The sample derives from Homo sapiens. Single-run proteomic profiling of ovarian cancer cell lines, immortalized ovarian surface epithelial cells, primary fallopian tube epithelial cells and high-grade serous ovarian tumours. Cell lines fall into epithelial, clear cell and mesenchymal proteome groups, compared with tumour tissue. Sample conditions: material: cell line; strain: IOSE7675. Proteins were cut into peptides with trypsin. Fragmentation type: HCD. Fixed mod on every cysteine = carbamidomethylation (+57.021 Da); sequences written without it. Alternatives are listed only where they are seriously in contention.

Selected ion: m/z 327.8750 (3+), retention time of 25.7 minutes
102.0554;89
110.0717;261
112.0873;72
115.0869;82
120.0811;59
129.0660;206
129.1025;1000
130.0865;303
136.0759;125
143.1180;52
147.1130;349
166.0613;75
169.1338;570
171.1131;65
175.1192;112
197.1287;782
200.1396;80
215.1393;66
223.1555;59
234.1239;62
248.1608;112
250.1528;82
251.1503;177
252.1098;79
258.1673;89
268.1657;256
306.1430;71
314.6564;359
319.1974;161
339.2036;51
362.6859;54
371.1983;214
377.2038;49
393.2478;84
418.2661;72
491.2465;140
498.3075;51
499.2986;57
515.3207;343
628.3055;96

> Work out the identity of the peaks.
* 147.11 = y(1) +K
* 248.16 = y(2) +T
* 319.20 = y(3) +A
* 418.27 = y(4) +V
* 515.32 = y(5) +P
* 393.25 = y(8)²⁺ +AAK
* 197.13 = b(2) +PV
* 268.17 = b(3) +A
* 339.20 = b(4) +A
* 129.10 = y(1)-H2O
* 130.09 = y(1)-NH3
* 250.15 = b(3)-H2O
* 169.13 = a(2)
* 143.12 = int VA-CO
* 171.11 = int VA
* 200.14 = int AK

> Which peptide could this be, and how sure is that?
PVAAKPVATK [99%]

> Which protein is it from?
Collagen alpha-3(VI) chain (COL6A3, P12111), residues 2917 to 2926.

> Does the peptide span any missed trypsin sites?
No site was missed.

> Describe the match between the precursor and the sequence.
The m/z should be 327.8746 in theory, so the error is +1.3 ppm.

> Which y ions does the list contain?
y1, y2, y3, y4, y5 and y8.